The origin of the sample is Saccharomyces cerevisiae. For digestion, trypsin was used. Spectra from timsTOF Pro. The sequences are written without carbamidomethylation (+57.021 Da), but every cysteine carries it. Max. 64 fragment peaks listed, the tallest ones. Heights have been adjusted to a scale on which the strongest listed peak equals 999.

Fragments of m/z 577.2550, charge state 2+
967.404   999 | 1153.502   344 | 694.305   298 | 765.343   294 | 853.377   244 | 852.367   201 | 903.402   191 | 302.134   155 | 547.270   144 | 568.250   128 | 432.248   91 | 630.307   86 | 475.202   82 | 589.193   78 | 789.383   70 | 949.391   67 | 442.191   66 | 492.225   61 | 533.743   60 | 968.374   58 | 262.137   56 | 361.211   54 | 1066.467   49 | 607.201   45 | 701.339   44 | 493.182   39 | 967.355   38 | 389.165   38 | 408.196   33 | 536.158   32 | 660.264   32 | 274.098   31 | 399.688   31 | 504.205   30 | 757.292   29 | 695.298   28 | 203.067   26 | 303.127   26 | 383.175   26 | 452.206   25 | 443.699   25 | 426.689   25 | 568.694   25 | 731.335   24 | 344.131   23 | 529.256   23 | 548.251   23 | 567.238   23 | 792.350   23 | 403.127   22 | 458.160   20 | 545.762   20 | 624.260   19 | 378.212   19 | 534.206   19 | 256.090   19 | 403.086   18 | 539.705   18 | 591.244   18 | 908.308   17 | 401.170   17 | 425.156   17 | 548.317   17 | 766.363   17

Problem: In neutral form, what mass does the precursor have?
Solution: By the relation M = (m/z − 1.00728) × 2, M is 1152.495 Da.

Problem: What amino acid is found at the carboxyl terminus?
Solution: K, that is, lysine.

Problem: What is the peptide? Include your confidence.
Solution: SVDSAM[+15.9949]DAVDK 0.99

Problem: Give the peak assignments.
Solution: 203.067 int DS, 262.137 y2, 302.134 b3, 361.211 y3, 383.175 y7++, 389.165 b4, 426.689 y8++, 432.248 y4, 442.191 b5-H2O, 475.202 y9-H2O++, 529.256 y5-H2O, 533.743 y10++, 547.270 y5, 568.250 p-H2O++, 630.307 y6-CH4SO, 694.305 y6, 765.343 y7, 852.367 y8, 903.402 y9-CH4SO, 949.391 y9-H2O, 967.404 y9, 1066.467 y10, 1153.502 p

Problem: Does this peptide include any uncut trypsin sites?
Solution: Count: 0.

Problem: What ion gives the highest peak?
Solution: The peak at m/z 967.404 belongs to y9, i.e. the last 9 residues (DSAMDAVDK), charge 1+.